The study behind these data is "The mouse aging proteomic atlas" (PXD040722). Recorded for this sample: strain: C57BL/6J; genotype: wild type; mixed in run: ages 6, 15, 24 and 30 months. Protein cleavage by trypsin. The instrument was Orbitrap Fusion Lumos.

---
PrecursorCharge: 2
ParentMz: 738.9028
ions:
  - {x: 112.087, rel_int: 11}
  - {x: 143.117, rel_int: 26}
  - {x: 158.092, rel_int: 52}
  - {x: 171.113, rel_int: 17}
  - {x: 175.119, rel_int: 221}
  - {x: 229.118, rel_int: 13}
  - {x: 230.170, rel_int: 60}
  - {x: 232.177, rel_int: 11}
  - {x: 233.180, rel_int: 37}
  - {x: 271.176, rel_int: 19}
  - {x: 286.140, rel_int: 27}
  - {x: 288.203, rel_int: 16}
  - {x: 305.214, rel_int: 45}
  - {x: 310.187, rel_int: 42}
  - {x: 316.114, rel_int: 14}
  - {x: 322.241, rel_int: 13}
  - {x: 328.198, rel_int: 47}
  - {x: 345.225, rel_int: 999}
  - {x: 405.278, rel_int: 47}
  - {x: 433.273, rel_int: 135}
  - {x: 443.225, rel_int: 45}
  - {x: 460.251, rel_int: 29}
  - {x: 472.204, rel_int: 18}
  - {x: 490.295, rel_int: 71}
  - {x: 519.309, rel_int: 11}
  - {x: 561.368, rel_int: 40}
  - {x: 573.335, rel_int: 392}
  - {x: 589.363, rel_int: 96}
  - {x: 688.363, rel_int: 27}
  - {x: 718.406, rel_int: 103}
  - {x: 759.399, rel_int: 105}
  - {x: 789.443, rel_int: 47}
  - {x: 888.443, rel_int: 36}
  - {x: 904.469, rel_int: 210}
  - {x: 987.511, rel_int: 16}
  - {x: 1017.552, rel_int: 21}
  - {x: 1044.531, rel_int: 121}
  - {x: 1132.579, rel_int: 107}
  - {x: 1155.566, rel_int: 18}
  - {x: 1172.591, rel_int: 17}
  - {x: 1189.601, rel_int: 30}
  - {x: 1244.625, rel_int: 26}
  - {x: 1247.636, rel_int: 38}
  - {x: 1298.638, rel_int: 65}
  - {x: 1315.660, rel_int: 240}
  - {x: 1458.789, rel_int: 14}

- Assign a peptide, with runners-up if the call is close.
  * (+304.21)-QGVEADIN(+0.98)GLR (confidence 99%)

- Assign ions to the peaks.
  112.087: imm R-NH3, 143.117: GL-CO internal, 158.092: y1-NH3, 171.113: GL internal, 175.119: y1, 229.118: VE internal, 271.176: y2-NH3, 286.140: GVE internal, 288.203: y2, 305.214: cleaved tag, 316.114: EAD internal, 328.198: y3-NH3, 345.225: y3, 405.278: a1, 433.273: b1, 443.225: y4-NH3, 460.251: y4, 490.295: b2, 561.368: a3, 573.335: y5, 589.363: b3, 688.363: y6, 718.406: b4, 759.399: y7, 789.443: b5, 888.443: y8, 904.469: b6, 987.511: y9, 1017.552: b7, 1044.531: y10, 1132.579: b8, 1189.601: b9

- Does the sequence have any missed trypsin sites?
  No missed cleavages.

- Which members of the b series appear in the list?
  b1, b2, b3, b4, b5, b6, b7, b8 and b9.